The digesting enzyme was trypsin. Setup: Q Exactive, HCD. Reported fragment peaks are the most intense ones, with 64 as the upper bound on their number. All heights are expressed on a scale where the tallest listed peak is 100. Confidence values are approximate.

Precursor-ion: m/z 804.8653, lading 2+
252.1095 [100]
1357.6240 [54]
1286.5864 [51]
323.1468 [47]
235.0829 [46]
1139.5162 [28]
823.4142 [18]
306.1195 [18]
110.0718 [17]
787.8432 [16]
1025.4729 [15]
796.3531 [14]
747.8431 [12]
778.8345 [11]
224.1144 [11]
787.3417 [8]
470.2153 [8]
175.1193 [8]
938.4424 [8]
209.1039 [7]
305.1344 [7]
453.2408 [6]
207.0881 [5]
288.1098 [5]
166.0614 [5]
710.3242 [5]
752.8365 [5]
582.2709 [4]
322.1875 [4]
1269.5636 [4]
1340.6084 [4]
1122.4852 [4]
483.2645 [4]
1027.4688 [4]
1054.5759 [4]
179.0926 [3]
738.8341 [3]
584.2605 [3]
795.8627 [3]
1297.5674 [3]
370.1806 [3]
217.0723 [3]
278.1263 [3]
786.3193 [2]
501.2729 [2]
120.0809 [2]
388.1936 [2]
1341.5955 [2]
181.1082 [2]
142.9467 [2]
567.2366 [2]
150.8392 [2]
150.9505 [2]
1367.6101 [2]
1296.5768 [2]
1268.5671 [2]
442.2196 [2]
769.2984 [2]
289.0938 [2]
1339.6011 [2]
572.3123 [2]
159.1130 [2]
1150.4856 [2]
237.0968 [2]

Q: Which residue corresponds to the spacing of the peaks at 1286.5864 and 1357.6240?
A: The residue matching the gap of 71.0376 is alanine (A), residue mass 71.0371.

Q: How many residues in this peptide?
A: It has 13 residues.

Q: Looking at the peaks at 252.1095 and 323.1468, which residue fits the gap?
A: The observed gap, 71.0373, agrees with the residue mass of alanine (A), 71.0371.

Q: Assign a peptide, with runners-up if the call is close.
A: NHAFNSDLQEMFR - 99%

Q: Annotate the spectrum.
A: 110.0718: imm. H | 120.0809: imm. F | 175.1193: y(1) | 181.1082: internal HA-CO | 209.1039: internal HA | 224.1144: a(2) | 235.0829: b(2)-NH3 | 252.1095: b(2) | 305.1344: b(3)-H2O | 306.1195: b(3)-NH3 | 322.1875: y(2) | 323.1468: b(3) | 442.2196: a(4) | 470.2153: b(4) | 567.2366: b(5)-NH3 | 582.2709: y(4) | 584.2605: b(5) | 710.3242: y(5) | 738.8341: y(12)-H2O++ | 747.8431: y(12)++ | 769.2984: b(7)-NH3 | 786.3193: b(7) | 795.8627: prec-H2O++ | 796.3531: prec-NH3++ | 823.4142: y(6) | 938.4424: y(7) | 1025.4729: y(8) | 1027.4688: b(9) | 1122.4852: y(9)-NH3 | 1139.5162: y(9) | 1268.5671: y(10)-H2O | 1269.5636: y(10)-NH3 | 1286.5864: y(10) | 1339.6011: y(11)-H2O | 1357.6240: y(11)